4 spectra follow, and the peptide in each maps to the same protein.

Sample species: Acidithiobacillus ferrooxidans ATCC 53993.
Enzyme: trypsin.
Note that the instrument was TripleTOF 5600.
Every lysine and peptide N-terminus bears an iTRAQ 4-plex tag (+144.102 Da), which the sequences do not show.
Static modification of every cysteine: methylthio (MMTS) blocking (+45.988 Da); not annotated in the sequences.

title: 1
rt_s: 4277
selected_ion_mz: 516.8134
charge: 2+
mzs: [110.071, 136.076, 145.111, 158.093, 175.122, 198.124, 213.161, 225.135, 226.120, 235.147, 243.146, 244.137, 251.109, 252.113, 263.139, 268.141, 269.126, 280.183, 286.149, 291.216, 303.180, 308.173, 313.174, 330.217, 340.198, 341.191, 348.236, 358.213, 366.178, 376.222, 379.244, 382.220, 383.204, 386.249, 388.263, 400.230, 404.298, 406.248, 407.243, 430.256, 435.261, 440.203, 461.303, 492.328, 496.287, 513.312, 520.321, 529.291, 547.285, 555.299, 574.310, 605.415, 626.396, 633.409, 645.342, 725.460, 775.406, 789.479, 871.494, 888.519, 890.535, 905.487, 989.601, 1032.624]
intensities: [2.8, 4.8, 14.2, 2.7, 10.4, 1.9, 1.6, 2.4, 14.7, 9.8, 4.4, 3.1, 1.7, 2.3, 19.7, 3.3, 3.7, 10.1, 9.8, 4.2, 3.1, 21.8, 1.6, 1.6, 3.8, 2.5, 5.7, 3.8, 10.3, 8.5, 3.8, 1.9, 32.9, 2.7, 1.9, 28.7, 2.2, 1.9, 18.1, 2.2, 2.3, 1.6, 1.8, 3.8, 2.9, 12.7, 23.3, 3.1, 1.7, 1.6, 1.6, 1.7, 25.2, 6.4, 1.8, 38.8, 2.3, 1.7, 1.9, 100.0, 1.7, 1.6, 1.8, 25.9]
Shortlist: {"YVLIPQR": "near certain, 99%"}
Fragment matches:
m/z 175.122: y1
m/z 303.180: y2
m/z 400.230: y3
m/z 513.312: y4
m/z 626.396: y5
m/z 725.460: y6
m/z 308.173: b1
m/z 407.243: b2
m/z 520.321: b3
m/z 633.409: b4
m/z 158.093: y1-NH3
m/z 286.149: y2-NH3
m/z 382.220: y3-H2O
m/z 383.204: y3-NH3
m/z 496.287: y4-NH3
m/z 280.183: a1
m/z 379.244: a2
m/z 492.328: a3
m/z 605.415: a4
m/z 1032.624: prec
m/z 198.124: int. PQ-CO
m/z 213.161: int. VL
m/z 226.120: int. PQ
m/z 136.076: imm Y

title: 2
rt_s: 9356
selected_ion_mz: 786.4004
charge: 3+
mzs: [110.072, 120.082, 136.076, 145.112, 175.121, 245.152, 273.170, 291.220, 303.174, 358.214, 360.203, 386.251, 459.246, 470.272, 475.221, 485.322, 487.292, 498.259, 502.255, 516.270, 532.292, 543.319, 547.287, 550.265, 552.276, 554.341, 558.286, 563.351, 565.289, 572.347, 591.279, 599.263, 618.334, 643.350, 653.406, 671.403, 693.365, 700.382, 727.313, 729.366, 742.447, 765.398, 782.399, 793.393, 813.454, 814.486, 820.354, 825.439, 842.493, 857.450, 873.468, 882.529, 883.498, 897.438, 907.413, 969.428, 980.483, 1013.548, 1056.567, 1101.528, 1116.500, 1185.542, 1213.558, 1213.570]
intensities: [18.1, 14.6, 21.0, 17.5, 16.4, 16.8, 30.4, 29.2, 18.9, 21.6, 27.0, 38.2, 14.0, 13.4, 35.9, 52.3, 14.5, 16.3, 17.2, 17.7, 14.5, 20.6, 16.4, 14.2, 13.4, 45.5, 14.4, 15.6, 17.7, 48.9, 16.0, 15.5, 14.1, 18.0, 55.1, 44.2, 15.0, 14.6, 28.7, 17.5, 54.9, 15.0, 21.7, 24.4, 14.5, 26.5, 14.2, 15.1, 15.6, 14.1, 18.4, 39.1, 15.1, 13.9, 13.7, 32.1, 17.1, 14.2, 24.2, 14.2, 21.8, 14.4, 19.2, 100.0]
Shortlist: {"QIVSVAASMIPFLEHDDANR": "near certain, 99%"}
Fragment matches:
m/z 175.121: y1
m/z 360.203: y3
m/z 475.221: y4
m/z 727.313: y6
m/z 969.428: y8
m/z 1116.500: y9
m/z 1213.558: y10
m/z 273.170: b1
m/z 386.251: b2
m/z 485.322: b3
m/z 572.347: b4
m/z 742.447: b6
m/z 554.341: b4-H2O
m/z 653.406: b5-H2O
m/z 882.529: b8-H2O
m/z 883.498: b8-NH3
m/z 1013.548: b9-H2O
m/z 358.214: int. IPF
m/z 110.072: imm H
m/z 120.082: imm F

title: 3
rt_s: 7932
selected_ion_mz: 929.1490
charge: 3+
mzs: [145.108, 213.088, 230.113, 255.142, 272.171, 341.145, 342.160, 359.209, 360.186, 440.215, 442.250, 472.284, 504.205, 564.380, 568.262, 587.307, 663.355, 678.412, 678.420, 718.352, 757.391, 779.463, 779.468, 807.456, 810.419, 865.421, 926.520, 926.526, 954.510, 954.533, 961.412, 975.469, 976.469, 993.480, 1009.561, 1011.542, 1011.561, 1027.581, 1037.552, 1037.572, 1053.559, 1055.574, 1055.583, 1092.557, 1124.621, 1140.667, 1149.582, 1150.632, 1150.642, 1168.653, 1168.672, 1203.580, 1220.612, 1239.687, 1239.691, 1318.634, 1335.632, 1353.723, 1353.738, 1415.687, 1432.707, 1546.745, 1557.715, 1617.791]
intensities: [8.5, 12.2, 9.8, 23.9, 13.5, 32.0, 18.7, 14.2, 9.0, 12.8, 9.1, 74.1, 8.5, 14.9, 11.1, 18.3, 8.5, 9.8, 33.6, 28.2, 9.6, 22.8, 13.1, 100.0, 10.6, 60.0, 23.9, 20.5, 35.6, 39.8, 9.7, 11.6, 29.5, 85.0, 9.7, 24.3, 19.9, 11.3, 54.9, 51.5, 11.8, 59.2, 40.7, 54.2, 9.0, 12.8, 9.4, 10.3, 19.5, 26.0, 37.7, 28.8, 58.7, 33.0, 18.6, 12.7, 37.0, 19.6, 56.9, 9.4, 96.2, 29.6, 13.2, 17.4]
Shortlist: {"FKNEFTLANPDQVQFMDISPR": "near certain, 99%"}
Fragment matches:
m/z 272.171: y2
m/z 359.209: y3
m/z 472.284: y4
m/z 587.307: y5
m/z 718.352: y6
m/z 865.421: y7
m/z 993.480: y8
m/z 1092.557: y9
m/z 1220.612: y10
m/z 1335.632: y11
m/z 1432.707: y12
m/z 1546.745: y13
m/z 1617.791: y14
m/z 564.380: b2
m/z 678.420: b3
m/z 807.456: b4
m/z 954.533: b5
m/z 1055.574: b6
m/z 1168.653: b7
m/z 1239.691: b8
m/z 1353.738: b9
m/z 255.142: y2-NH3
m/z 975.469: y8-H2O
m/z 976.469: y8-NH3
m/z 1203.580: y10-NH3
m/z 1318.634: y11-NH3
m/z 1415.687: y12-NH3
m/z 1037.572: b6-H2O
m/z 1150.642: b7-H2O
m/z 779.463: a4
m/z 926.526: a5
m/z 1027.581: a6
m/z 1140.667: a7
m/z 213.088: int. PD
m/z 341.145: int. PDQ
m/z 440.215: int. PDQV
m/z 663.355: int. KNEF
m/z 145.108: cleaved tag

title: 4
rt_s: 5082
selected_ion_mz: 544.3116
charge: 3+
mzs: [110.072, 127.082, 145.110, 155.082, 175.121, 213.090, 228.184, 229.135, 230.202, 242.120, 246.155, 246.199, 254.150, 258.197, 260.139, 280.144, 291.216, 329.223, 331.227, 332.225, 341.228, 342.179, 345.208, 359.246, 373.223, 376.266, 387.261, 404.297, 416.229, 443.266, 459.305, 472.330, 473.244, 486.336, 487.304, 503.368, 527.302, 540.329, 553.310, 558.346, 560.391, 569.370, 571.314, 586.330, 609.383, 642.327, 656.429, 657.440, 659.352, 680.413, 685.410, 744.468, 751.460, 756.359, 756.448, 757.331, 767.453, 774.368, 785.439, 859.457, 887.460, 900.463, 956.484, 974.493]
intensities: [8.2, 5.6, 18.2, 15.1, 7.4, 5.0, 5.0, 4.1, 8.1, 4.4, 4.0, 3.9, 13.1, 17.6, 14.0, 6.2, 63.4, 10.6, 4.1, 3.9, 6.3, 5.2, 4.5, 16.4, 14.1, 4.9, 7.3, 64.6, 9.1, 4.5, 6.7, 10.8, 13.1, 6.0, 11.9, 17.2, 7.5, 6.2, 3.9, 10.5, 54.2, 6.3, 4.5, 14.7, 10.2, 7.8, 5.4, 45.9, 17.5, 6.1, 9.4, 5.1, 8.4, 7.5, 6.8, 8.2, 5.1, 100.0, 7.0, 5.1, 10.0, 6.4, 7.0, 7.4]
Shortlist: {"LTQGDDLSPGVLK": "near certain, 99%"}
Fragment matches:
m/z 291.216: y1
m/z 404.297: y2
m/z 503.368: y3
m/z 560.391: y4
m/z 657.440: y5
m/z 329.223: y5²⁺
m/z 744.468: y6
m/z 258.197: b1
m/z 359.246: b2
m/z 487.304: b3
m/z 659.352: b5
m/z 774.368: b6
m/z 887.460: b7
m/z 974.493: b8
m/z 486.336: y3-NH3
m/z 341.228: b2-H2O
m/z 527.302: b4-NH3
m/z 642.327: b5-NH3
m/z 756.359: b6-H2O
m/z 956.484: b8-H2O
m/z 230.202: a1
m/z 459.305: a3
m/z 155.082: int. PG
m/z 254.150: int. PGV
m/z 145.110: cleaved tag

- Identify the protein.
  DNA-directed RNA polymerase subunit beta (rpoB, B5ELX2).

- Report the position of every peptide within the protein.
  YVLIPQR (245-251), FKNEFTLANPDQVQFMDISPR (647-667), QIVSVAASMIPFLEHDDANR (668-687), LTQGDDLSPGVLK (1058-1070).

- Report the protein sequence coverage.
  4% (61 of 1362 residues).